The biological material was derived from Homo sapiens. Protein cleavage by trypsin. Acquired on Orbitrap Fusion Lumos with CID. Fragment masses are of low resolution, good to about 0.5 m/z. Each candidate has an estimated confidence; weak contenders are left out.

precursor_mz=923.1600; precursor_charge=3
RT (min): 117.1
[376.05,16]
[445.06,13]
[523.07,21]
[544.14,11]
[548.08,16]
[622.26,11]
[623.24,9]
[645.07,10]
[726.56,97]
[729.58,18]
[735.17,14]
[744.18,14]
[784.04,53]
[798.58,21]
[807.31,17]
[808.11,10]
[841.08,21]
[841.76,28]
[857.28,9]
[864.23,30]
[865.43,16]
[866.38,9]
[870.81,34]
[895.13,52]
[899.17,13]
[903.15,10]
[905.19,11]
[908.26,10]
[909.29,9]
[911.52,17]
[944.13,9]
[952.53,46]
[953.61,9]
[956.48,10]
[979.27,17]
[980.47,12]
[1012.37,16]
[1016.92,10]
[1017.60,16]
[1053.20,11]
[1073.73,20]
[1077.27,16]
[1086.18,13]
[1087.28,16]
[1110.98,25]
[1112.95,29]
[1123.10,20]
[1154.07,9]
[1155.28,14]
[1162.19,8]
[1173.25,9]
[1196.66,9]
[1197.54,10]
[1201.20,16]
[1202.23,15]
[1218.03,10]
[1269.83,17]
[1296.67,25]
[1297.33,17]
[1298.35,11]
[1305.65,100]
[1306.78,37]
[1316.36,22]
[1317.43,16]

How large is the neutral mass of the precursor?
The expression (m/z − 1.00728) × 3 evaluates to 2766.458 Da.

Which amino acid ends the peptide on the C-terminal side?
K, that is, lysine.

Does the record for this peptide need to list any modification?
Yes. Reportable: a TMT 6/10/11-plex tag on the N-terminus, a TMT 6/10/11-plex tag on K11 and a TMT 6/10/11-plex tag on K18.

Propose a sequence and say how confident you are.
{"(tmt)-SQVAELNDDDK(tmt)DDEIVFK(tmt)": "secure"}

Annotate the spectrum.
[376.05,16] y1
[445.06,13] b2
[523.07,21] y2
[544.14,11] b3
[548.08,16] n/a
[622.26,11] y3
[623.24,9] n/a
[645.07,10] n/a
[726.56,97] y8(2+)
[729.58,18] n/a
[735.17,14] y4
[744.18,14] b5
[784.04,53] y9(2+)
[798.58,21] n/a
[807.31,17] n/a
[808.11,10] n/a
[841.08,21] n/a
[841.76,28] n/a
[857.28,9] b6
[864.23,30] y5
[865.43,16] y5 13C
[866.38,9] n/a
[870.81,34] n/a
[895.13,52] b12(2+)
[899.17,13] n/a
[903.15,10] n/a
[905.19,11] n/a
[908.26,10] n/a
[909.29,9] n/a
[911.52,17] n/a
[944.13,9] n/a
[952.53,46] b13(2+)
[953.61,9] n/a
[956.48,10] n/a
[979.27,17] y6
[980.47,12] y6 13C
[1012.37,16] y13(2+)
[1016.92,10] b14(2+)
[1017.60,16] n/a
[1053.20,11] n/a
[1073.73,20] n/a
[1077.27,16] y14(2+) or y7-17
[1086.18,13] n/a
[1087.28,16] n/a
[1110.98,25] n/a
[1112.95,29] n/a
[1123.10,20] b16(2+)
[1154.07,9] n/a
[1155.28,14] n/a
[1162.19,8] y16(2+)
[1173.25,9] n/a
[1196.66,9] b17(2+)
[1197.54,10] n/a
[1201.20,16] n/a
[1202.23,15] n/a
[1218.03,10] n/a
[1269.83,17] n/a
[1296.67,25] n/a
[1297.33,17] n/a
[1298.35,11] n/a
[1305.65,100] n/a
[1306.78,37] n/a
[1316.36,22] b10
[1317.43,16] b10 13C